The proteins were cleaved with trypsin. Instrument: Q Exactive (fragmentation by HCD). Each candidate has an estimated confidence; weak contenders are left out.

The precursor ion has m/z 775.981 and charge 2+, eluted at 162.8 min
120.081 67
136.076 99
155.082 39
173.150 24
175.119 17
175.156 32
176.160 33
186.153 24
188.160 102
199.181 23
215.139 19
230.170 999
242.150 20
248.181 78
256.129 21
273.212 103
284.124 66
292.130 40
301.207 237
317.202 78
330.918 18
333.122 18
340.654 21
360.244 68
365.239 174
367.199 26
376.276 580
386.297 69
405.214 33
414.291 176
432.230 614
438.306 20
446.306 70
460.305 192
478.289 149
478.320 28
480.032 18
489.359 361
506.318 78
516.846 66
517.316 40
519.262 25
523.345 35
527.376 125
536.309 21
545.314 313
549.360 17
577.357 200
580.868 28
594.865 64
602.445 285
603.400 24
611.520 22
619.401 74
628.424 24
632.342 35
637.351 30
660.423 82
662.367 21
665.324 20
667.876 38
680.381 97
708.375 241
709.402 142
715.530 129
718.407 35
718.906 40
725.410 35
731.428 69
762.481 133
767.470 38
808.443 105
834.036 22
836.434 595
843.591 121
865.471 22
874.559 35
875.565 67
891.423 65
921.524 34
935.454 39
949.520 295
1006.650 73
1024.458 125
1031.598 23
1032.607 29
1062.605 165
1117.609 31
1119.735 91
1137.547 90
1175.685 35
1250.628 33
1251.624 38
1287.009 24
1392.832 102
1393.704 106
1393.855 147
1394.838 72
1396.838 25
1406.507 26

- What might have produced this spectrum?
  (+229.16)-SDLYQIILK(+229.16) - 0.99

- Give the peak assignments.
  230.170 cleaved tag, 432.230 b2, 836.434 b5, 376.276 y1, 489.359 y2, 545.314 b3, 949.520 b6, 602.445 y3, 708.375 b4, 1062.605 b7, 715.530 y4, 843.591 y5, 808.443 a5, 136.076 immonium Y, 680.381 a4, 1119.735 y7, 317.202 b1, 1006.650 y6, 517.316 a3, 292.130 internal YQ, 767.470 precursor-NH3 2+, 1175.685 b8, 921.524 a6, 405.214 internal LYQ, 242.150 internal QI

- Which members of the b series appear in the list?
  b1, b2, b3, b4, b5, b6, b7 and b8.